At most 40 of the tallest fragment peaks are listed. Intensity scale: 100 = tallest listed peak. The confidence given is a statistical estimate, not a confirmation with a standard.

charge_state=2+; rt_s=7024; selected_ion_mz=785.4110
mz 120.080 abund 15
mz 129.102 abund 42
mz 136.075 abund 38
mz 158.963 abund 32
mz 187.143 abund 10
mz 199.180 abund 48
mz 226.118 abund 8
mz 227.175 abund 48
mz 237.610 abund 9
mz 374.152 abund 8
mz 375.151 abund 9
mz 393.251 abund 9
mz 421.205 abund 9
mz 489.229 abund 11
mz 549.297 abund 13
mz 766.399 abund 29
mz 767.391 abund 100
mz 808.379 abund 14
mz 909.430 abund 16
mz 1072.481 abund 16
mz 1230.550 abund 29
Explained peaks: 421.205 y_4, 549.297 y_5, 808.379 y_8, 909.430 y_9, 1072.481 y_10, 1230.550 y_12, 227.175 b_2, 199.180 a_2, 120.080 Imm-F, 136.075 Imm-Y
Peptide matches:
- LLIGTYTSGDKPGTF, confident
Mods: none
Calculated monoisotopic mass: 1568.8086 Da
Precursor error: -0.7 ppm
Share of listed intensity explained: 48%
Cleavages seen: 7 of 14
From protein: Midasin (MDN1, Q12019)
Organism: Saccharomyces cerevisiae
Precursor neutral mass: 1568.807 Da

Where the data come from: Source species: Saccharomyces cerevisiae. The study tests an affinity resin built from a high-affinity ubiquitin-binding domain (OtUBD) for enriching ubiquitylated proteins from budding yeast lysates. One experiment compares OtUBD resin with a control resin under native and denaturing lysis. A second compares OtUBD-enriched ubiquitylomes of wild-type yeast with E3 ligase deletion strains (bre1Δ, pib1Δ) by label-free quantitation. Sample details: material: whole cell lysate, affinity pulldown eluate; medium: YPD; time: mid-exponential phase. Protein cleavage by trypsin. Instrument: Q Exactive.